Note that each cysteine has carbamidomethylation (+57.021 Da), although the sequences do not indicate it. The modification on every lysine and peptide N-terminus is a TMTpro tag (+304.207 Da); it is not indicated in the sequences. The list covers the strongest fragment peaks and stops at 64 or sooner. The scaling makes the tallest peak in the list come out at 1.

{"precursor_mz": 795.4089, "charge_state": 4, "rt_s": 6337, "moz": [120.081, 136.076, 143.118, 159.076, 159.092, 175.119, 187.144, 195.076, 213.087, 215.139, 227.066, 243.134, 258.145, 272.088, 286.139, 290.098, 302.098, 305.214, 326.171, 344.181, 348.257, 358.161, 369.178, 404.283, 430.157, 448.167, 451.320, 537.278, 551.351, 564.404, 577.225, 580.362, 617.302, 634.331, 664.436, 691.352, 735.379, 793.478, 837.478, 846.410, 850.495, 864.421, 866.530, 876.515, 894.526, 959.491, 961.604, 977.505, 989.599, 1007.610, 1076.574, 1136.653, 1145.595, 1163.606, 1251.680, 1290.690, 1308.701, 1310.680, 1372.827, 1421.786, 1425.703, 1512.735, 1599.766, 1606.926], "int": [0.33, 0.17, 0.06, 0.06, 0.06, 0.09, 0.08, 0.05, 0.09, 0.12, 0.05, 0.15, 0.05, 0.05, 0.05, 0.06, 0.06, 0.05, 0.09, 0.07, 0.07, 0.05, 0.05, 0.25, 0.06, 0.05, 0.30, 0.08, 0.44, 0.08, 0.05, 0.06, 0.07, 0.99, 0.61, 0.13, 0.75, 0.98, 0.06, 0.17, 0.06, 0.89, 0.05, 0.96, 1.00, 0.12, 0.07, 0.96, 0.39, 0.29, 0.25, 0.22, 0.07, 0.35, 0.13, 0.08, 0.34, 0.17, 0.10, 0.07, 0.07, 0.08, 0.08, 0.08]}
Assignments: y1 +R 175.119, y4 +SQF 537.278, y5 +P 634.331, y6 +T 735.379, y7 +E 864.421, y8 +L 977.505, y9 +V 1076.574, y10 +S 1163.606, y11 +F 1310.680, y12 +D 1425.703, y13 +S 1512.735, y14 +S 1599.766, b1 +V 404.283, b2 +F 551.351, b3 +L 664.436, b4 +E 793.478, b5 +T 894.526, b6 +L 1007.610, b7 +E 1136.653, b8 +D 1251.680, b9 +G 1308.701, b10 +I 1421.786, y5-NH3 617.302, y7-H2O 846.410, y8-H2O 959.491, y10-H2O 1145.595, b5-H2O 876.515, b6-H2O 989.599, b9-H2O 1290.690, a5 866.530, int(SA) 159.076, int(TL-CO) 187.144, int(TL) 215.139, int(LE) 243.134, int(GIS) 258.145, int(SSD-H2O) 272.088, int(DGI) 286.139, int(SSD) 290.098, int(EDG) 302.098, int(LET-H2O) 326.171, int(LET) 344.181, int(LED) 358.161, F immonium 120.081, intact tag 305.214
Interpretation: VFLETLEDGISASSDFSVLETPSQFR, probability 0.99
Modified residues: only the fixed ones
Molecular formula: C136[13C]7H221N31[15N]2O48
Calculated mass: 3177.6042 Da
Matched intensity: 88%
Backbone bonds with an ion: 22 of 25
From protein: TIAM Rac1 associated GEF 2 (Tiam2, D3ZMS5)
Taxon: Rattus norvegicus
Neutral mass: 3177.606 Da
Stretches of unproven order: S11-A12, S23-F25

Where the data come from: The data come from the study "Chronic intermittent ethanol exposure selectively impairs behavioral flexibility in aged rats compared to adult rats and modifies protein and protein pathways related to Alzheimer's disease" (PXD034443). Sample species: Rattus norvegicus. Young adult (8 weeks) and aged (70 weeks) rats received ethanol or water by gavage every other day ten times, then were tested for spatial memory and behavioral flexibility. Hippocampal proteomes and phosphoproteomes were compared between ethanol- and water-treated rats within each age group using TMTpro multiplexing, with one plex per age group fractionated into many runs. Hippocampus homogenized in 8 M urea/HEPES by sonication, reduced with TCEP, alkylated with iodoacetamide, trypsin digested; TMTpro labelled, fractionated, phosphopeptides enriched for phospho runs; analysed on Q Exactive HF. Sample conditions: material: hippocampus; time: young adult (8 weeks old at start); tmt mix: ethanol gavage and water gavage rats; fraction: 24. Proteins were digested with trypsin. Mass spectrometer: Q Exactive HF.